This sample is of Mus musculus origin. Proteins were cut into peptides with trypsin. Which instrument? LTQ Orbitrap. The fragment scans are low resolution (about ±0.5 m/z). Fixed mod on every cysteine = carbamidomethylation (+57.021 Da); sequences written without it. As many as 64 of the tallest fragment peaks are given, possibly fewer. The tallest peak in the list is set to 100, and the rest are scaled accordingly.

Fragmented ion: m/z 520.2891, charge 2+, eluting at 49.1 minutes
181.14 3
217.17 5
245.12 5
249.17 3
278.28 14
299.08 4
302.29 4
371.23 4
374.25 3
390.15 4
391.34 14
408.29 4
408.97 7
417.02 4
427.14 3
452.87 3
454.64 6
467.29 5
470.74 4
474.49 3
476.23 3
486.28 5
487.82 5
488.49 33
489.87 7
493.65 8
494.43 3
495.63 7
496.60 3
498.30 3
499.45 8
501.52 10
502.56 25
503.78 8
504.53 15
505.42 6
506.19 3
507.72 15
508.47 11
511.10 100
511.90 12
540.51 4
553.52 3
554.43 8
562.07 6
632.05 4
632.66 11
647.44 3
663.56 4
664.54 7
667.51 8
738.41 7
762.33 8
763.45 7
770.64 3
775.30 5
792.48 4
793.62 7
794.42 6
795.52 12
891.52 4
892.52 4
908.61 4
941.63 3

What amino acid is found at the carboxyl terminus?
Arginine [R].

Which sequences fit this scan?
1. M(ox)PYQILPR(+6) [0.90]
2. MP(ox)YQILPR(+6) [0.10]
These differ only in where the modification sits.

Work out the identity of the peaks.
[(511.10, "p-18^2"), (504.53, "y4"), (391.34, "y3"), (278.28, "y2"), (795.52, "y6"), (632.66, "y5"), (762.33, "b6"), (505.42, "y4 13C"), (245.12, "b2"), (217.17, "a2"), (892.52, "y7"), (390.15, "b3-18"), (408.29, "b3"), (181.14, "y1")]

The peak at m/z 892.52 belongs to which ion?
mz=892.52; ion=y7; description=the last 7 residues (PYQILPR), charge 1+

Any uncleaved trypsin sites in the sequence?
The peptide contains none.